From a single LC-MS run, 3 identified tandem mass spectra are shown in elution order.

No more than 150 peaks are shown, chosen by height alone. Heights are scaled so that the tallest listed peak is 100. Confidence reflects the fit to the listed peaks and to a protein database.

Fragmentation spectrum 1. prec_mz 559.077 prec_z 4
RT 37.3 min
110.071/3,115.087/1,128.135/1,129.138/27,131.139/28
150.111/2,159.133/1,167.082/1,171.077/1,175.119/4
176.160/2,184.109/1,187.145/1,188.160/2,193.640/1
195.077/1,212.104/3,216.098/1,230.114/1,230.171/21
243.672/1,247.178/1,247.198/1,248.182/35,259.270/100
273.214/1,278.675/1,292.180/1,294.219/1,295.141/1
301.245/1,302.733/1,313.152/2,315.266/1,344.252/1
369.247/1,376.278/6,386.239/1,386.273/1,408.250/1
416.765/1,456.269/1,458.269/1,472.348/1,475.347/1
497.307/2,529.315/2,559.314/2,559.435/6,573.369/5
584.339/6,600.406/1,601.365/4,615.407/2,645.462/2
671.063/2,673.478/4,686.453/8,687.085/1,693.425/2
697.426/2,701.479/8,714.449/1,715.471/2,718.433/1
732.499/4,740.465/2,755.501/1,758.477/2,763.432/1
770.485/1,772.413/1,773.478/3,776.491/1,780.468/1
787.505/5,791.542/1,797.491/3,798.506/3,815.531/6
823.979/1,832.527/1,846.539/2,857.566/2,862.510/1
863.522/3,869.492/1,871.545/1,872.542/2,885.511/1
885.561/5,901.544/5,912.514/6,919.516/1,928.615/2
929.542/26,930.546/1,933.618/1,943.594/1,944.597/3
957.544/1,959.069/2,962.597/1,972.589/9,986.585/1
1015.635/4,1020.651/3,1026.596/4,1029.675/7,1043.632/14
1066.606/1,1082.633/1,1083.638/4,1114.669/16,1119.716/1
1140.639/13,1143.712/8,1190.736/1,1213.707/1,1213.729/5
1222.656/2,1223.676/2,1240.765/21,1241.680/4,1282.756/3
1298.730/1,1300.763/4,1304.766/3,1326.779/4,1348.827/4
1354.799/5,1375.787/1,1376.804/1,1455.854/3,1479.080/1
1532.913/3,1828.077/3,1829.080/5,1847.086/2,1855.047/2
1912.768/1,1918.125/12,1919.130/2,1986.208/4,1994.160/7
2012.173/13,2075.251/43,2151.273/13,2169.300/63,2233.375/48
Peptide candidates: {"(+229.16)-RQSITNPNTIM(+15.99)SIK(+229.16)R": 0.90}
Protein match: Chaperone protein DnaK (dnaK, P17820)
Fragment ions: 175.119 -> y1, 645.462 -> y3, 732.499 -> y4, 1304.766 -> y9, 386.273 -> b1, 193.640 -> b1^2+, 601.365 -> b3, 714.449 -> b4, 408.250 -> b5^2+, 929.542 -> b6, 1026.596 -> b7, 1140.639 -> b8, 1241.680 -> b9, 715.471 -> y4-NH3, 815.531 -> y5-CH4SO, 862.510 -> y5-NH3, 928.615 -> y6-CH4SO, 1143.712 -> y8-CH4SO, 1240.765 -> y9-CH4SO, 1354.799 -> y10-CH4SO, 1455.854 -> y11-CH4SO, 497.307 -> b2-NH3, 584.339 -> b3-NH3, 292.180 -> b3-H2O^2+, 697.426 -> b4-NH3, 797.491 -> b5-H2O, 912.514 -> b6-NH3, 456.269 -> b6-H2O^2+, 1223.676 -> b9-H2O, 573.369 -> a3, 686.453 -> a4, 901.544 -> a6, 230.171 -> whole tag, 128.135 -> tag reporter, 129.138 -> tag reporter, 131.139 -> tag reporter, 930.546 -> b6 M+1

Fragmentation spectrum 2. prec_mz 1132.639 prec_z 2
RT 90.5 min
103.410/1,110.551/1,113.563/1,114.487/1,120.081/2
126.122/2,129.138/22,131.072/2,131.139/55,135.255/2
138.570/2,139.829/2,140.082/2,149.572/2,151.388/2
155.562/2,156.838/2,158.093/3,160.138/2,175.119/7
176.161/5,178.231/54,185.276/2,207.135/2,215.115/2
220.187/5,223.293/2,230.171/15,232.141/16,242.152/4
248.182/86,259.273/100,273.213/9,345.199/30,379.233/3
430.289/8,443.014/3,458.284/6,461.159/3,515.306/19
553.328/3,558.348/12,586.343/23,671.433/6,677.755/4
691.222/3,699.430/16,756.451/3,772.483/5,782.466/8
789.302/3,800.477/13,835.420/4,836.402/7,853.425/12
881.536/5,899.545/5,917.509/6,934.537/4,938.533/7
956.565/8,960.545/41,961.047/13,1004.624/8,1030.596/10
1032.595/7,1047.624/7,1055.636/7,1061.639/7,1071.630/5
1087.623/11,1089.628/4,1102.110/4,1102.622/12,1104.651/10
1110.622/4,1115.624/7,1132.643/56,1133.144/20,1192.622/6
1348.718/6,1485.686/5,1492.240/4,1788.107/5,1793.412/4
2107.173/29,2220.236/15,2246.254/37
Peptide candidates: {"(+229.16)-DLGALTVGVVTRPFTFEGR": 0.99}
Protein match: Cell division protein FtsZ (ftsZ, P17865)
Fragment ions: 175.119 -> y1, 232.141 -> y2, 853.425 -> y7, 960.545 -> y18^2+, 345.199 -> b1, 458.284 -> b2, 515.306 -> b3, 586.343 -> b4, 699.430 -> b5, 800.477 -> b6, 899.545 -> b7, 956.565 -> b8, 1055.636 -> b9, 158.093 -> y1-NH3, 215.115 -> y2-NH3, 835.420 -> y7-H2O, 836.402 -> y7-NH3, 1192.622 -> y10-NH3, 1348.718 -> y12-NH3, 782.466 -> b6-H2O, 881.536 -> b7-H2O, 430.289 -> a2, 558.348 -> a4, 671.433 -> a5, 772.483 -> a6, 1132.643 -> prec^2+, 242.152 -> int. LGA, 120.081 -> immonium F, 230.171 -> whole tag, 126.122 -> tag reporter, 129.138 -> tag reporter, 131.139 -> tag reporter, 961.047 -> y18^2+ M+1, 1133.144 -> prec^2+ M+1

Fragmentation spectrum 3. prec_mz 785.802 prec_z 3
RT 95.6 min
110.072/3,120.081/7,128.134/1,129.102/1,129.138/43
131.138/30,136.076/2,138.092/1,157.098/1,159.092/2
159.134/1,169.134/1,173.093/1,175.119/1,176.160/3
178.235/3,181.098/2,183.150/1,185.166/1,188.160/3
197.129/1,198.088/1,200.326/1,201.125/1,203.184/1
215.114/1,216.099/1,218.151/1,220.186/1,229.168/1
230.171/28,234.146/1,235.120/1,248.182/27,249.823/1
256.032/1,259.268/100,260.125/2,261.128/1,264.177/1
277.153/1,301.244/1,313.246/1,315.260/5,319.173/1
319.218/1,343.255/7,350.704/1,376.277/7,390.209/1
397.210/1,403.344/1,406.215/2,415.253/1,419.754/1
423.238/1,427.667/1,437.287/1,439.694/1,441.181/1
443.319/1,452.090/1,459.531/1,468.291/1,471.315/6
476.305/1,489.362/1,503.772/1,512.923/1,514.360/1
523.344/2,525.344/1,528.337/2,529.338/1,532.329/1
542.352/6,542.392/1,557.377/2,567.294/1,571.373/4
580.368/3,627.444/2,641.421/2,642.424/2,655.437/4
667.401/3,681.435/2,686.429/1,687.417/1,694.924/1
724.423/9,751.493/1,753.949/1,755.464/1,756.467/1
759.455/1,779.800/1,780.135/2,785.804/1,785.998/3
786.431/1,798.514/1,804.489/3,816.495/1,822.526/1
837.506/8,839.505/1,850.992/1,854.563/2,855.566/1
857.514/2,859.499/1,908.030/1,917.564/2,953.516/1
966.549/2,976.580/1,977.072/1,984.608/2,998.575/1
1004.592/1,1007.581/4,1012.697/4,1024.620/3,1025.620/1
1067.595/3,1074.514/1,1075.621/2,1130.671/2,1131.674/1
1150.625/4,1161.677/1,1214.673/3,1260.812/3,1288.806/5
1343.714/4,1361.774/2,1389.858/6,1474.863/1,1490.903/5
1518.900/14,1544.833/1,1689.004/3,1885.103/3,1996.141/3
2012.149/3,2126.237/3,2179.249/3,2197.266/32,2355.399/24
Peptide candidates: {"(+229.16)-LQAIK(+229.16)EFTELGSGFK(+229.16)": 0.99}
Protein match: Transcription-repair-coupling factor (mfd, P37474)
Fragment ions: 376.277 -> y1, 523.344 -> y2, 580.368 -> y3, 667.401 -> y4, 724.423 -> y5, 837.506 -> y6, 966.549 -> y7, 1067.595 -> y8, 1214.673 -> y9, 1343.714 -> y10, 850.992 -> y11^2+, 1885.103 -> y13, 343.255 -> b1, 471.315 -> b2, 542.352 -> b3, 655.437 -> b4, 1012.697 -> b5, 571.373 -> b6^2+, 1288.806 -> b7, 1389.858 -> b8, 1518.900 -> b9, 816.495 -> b10^2+, 1689.004 -> b11, 1996.141 -> y14-NH3, 998.575 -> y14-NH3^2+, 686.429 -> b8-H2O^2+, 908.030 -> b13-H2O^2+, 315.260 -> a1, 443.319 -> a2, 514.360 -> a3, 627.444 -> a4, 1260.812 -> a7, 1490.903 -> a9, 779.800 -> prec-H2O^3+, 780.135 -> prec-NH3^3+, 785.804 -> prec^3+, 2355.399 -> prec, 542.392 -> int. AIK(+229.16), 120.081 -> immonium F, 230.171 -> whole tag, 128.134 -> tag reporter, 129.138 -> tag reporter, 131.138 -> tag reporter

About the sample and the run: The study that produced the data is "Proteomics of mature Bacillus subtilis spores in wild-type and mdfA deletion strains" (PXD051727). Taxonomy: Bacillus subtilis PY79. Conditions of this sample: strain: PY79; material: mature spores; extract: high pH reversed-phase peptide fraction; fraction: 8. Proteins were proteolysed with trypsin. The instrument in this experiment was Orbitrap Fusion.